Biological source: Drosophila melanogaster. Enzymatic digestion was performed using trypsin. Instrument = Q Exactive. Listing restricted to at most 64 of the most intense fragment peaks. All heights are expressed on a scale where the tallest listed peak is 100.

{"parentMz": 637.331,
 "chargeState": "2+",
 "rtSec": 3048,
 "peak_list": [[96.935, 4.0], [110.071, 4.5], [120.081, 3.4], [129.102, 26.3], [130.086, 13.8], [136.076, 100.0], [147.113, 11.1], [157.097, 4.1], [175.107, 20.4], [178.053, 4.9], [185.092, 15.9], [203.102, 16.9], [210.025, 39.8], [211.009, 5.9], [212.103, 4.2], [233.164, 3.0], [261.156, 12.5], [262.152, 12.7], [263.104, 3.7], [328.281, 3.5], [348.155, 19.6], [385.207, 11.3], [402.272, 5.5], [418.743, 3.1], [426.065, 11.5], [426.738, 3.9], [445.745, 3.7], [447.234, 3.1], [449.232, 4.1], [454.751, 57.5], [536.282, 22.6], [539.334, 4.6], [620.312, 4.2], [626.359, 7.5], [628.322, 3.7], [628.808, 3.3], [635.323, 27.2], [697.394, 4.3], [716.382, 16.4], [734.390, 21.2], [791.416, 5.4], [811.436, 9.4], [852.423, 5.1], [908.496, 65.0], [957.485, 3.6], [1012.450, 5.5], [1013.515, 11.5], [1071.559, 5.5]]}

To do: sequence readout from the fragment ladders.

The 2+ precursor at m/z 637.331 corresponds to a neutral mass of 1272.647 Da.

y series, read from the C-terminus, starting from water plus a proton (19.018):
y(n) 175.107: +156.089 = a gap consistent with R, or G + V
y(n) 402.272: +227.165 = a gap consistent with K + V
y(n) 539.334: +137.062 = H
y(n) 626.359: +87.025 = S
y(n) 697.394: +71.035 = A
y(n) 811.436: +114.042 = N
y(n) 908.496: +97.060 = P
y(n) 1071.559: +163.063 = Y
Delta mass, final y ion to intact peptide (MH+): 202.10 = a gap consistent with A + M, or T + T

These singly charged ions give only part of the sequence: <gap 202.10>YPNASH<gap 227.165><gap 156.089>.

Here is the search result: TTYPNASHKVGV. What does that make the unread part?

Gap 202.10 -> TT (202.095)
Gap 227.165 -> KV (227.163)
Gap 156.089 -> GV (156.090)
Peptide mass: 1272.646 Da (calculated).

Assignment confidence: very high
Ion assignments:
110.071,imm(H)
136.076,imm(Y)
157.097,y2-H2O
175.107,y2
185.092,b2-H2O
203.102,b2
212.103,int(PN)
348.155,b3-H2O
402.272,y4
445.745,y9-H2O²⁺
454.751,y9²⁺
536.282,y10²⁺
539.334,y5
626.359,y6
628.322,parent-H2O²⁺
628.808,parent-NH3²⁺
635.323,int(PNASHK)
697.394,y7
811.436,y8
908.496,y9
1071.559,y10